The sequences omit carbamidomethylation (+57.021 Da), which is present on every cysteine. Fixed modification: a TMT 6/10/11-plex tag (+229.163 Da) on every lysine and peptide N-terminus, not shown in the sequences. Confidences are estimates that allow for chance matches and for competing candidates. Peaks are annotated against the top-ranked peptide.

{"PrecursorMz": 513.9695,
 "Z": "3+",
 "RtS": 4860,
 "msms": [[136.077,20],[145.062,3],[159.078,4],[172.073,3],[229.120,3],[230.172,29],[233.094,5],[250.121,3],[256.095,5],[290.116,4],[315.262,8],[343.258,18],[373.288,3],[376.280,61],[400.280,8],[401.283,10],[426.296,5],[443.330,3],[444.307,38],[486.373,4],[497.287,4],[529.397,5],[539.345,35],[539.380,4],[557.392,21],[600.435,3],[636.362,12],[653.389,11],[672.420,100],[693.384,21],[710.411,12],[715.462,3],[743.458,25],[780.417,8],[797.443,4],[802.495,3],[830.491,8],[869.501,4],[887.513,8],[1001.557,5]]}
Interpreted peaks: 672.420 b4, 376.280 y1, 444.307 b2, 539.345 y2, 230.172 cleaved tag, 743.458 b5, 557.392 b3, 693.384 y4-NH3, 136.077 immonium Y, 343.258 b1, 636.362 y3-NH3, 710.411 y4, 653.389 y3, 315.262 a1, 830.491 b6, 887.513 b7, 780.417 y5-NH3, 529.397 a3, 426.296 b2-H2O, 1001.557 b8, 159.078 internal AS, 797.443 y5, 539.380 b3-H2O, 869.501 b7-H2O, 145.062 internal SG, 715.462 a5, 172.073 internal GN, 802.495 a6, 229.120 internal ID
Peptide matches:
  ITIDASGNYK: 0.99
Modifications: only the fixed ones
Formula: C63[13C]8H116N14[15N]2O21
Error: +10.2 ppm
From protein: Rhodanese domain protein (Dhaf_1513, B8FP40)
Protein positions: 287-296
Taxon: Desulfitobacterium hafniense
Precursor neutral mass: 1538.887 Da
Order not fixed by the main ion series: none

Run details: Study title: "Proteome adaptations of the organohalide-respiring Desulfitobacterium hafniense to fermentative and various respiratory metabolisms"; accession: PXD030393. The sample was obtained from Desulfitobacterium hafniense DCB-2. The enzyme used for digestion was trypsin. Spectra were acquired by HCD fragmentation; the instrument was Orbitrap Fusion Lumos.